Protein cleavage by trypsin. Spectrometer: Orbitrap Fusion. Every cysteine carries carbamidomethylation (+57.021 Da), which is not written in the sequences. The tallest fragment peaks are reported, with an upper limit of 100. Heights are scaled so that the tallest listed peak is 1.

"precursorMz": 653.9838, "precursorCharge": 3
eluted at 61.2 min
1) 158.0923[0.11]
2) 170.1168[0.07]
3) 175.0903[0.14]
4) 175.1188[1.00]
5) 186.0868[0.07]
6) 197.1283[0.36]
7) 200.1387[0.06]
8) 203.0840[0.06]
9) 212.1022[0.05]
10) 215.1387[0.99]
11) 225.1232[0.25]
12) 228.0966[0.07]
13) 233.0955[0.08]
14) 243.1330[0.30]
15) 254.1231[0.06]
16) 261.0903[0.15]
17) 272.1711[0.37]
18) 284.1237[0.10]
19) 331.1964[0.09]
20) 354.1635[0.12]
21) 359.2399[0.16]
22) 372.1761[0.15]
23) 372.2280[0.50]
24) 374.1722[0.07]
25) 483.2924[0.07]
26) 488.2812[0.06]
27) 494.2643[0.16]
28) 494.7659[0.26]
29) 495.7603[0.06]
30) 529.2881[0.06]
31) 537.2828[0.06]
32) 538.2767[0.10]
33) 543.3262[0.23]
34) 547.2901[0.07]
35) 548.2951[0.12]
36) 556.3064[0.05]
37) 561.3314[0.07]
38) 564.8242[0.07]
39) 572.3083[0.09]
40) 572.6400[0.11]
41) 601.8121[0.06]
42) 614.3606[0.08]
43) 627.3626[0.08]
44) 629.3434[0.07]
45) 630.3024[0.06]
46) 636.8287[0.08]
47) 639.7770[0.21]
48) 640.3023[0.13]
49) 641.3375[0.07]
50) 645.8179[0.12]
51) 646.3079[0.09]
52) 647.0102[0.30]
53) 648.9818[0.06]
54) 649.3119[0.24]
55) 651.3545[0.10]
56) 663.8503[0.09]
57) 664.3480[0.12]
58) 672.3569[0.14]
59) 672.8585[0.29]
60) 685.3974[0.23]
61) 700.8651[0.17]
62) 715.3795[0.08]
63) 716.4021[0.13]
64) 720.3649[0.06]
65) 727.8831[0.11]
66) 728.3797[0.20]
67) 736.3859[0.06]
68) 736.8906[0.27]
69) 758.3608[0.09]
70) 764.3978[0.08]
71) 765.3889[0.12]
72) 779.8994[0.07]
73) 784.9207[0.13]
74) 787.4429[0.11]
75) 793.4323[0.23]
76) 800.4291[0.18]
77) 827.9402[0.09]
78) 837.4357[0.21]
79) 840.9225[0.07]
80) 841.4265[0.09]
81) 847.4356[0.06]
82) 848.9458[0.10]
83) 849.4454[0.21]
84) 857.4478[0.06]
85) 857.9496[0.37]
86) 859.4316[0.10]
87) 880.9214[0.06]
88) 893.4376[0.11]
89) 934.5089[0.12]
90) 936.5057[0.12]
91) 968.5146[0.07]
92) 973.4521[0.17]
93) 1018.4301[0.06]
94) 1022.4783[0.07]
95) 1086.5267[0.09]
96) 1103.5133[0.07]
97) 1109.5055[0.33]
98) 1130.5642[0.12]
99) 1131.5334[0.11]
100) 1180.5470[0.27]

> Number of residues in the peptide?
Peptide length = 19 residues.

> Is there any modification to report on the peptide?
The answer is no.

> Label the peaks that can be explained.
175.1188	y1
272.1711	y2
538.2767	y4
651.3545	y5
837.4357	y6
936.5057	y7
537.2828	y8^2
1130.5642	y9
636.8287	y11^2
672.3569	y12^2
700.8651	y13^2
765.3889	y14^2
158.0923	y1-NH3
663.8503	y12-NH3^2
228.0966	b3-H2O
664.3480	y12-NH3^2 isotope

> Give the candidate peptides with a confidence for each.
GSTGQEGAAAGHVWLHEPR
Est. probability: 99%
Looks chimeric with: KASEEEFEALR (2+, m/z 654.82): b2 200.1387, y3 359.2399, y4 488.2812, y6 764.3978, y7 893.4376, y8 1022.4783, y9 1109.5055, y10 1180.5470